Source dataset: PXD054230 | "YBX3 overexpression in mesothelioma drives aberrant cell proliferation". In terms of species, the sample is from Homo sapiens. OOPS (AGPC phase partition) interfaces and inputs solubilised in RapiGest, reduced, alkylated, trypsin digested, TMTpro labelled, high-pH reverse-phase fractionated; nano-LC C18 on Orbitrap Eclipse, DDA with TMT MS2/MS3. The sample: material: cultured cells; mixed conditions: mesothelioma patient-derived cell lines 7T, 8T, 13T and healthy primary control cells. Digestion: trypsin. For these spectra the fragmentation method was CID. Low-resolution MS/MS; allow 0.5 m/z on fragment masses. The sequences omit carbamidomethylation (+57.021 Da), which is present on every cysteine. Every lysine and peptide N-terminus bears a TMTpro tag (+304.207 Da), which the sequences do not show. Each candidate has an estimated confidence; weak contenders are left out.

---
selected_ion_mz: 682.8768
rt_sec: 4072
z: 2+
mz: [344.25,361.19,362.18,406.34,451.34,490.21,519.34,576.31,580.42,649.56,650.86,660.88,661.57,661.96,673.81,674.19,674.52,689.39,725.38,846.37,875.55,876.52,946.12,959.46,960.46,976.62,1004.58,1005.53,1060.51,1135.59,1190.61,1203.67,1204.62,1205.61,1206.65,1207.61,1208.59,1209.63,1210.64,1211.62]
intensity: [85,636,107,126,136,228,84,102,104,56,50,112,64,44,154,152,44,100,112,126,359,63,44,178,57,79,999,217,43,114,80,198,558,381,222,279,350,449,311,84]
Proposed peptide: TLGLGEEWR (99%)
Modifications: only the fixed ones; Theoretical neutral mass: 1363.7421 Da; Precursor error: -2.2 ppm; Matched intensity: 50%; Cleavages seen: 7 of 8; Source protein: Multifunctional procollagen lysine hydroxylase and glycosyltransferase LH3 (PLOD3, O60568); Measured neutral mass: 1363.739 Da
Annotation: 1004.58 b7; 361.19 y2; 875.55 b6; 490.21 y3; 1005.53 b7 13C; 959.46 y8; 673.81 precursor-18(2+); 846.37 y7; 406.34 b1; 362.18 y2 13C; 576.31 b3; 689.39 b4; 344.25 y2-17; 519.34 b2; 1190.61 b8; 976.62 a7; 661.57 a4; 876.52 b6 13C; 960.46 y8 13C